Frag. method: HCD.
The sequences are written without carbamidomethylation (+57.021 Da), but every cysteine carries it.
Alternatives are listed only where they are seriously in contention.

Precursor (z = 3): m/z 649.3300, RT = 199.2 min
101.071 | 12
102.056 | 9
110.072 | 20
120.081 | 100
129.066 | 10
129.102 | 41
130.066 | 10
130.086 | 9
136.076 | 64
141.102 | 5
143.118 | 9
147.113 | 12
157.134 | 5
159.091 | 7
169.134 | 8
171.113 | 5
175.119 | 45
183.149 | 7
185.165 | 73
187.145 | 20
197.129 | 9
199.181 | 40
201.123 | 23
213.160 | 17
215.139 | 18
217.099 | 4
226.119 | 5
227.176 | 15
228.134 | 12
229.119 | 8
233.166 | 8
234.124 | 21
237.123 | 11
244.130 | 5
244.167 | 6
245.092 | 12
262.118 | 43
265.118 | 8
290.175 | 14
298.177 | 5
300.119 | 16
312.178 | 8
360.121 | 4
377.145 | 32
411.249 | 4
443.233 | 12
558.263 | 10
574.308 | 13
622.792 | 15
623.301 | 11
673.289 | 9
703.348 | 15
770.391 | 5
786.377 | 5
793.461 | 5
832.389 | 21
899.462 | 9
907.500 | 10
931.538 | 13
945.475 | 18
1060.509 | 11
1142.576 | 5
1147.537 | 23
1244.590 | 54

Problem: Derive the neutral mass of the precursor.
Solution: 1944.968 Da, i.e. (m/z − 1.00728) × 3.

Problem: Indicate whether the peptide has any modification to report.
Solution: None to report.

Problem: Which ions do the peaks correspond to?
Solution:
175.119  y1 +R
312.178  y2 +H
411.249  y3 +V
574.308  y4 +Y
703.348  y5 +E
832.389  y6 +E
945.475  y7 +I
1060.509  y8 +D
1147.537  y9 +S
1244.590  y10 +P
622.792  y10++
213.160  b2 +VI
185.165  a2
201.123  int DL-CO
228.134  int IN
229.119  int DL
234.124  int NF-CO
262.118  int NF
298.177  int LPS
300.119  int PSD
377.145  int NFD
102.056  imm E
110.072  imm H
120.081  imm F
136.076  imm Y

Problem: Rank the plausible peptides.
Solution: VINFDLPSDIEEYVHR
How sure: 0.99

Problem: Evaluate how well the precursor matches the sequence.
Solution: Expected m/z 649.3267; deviation +5.1 ppm.

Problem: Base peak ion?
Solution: The peak at m/z 120.081 comes from imm F, that is, the immonium ion of phenylalanine.

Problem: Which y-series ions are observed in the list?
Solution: y1, y2, y3, y4, y5, y6, y7, y8, y9 and y10.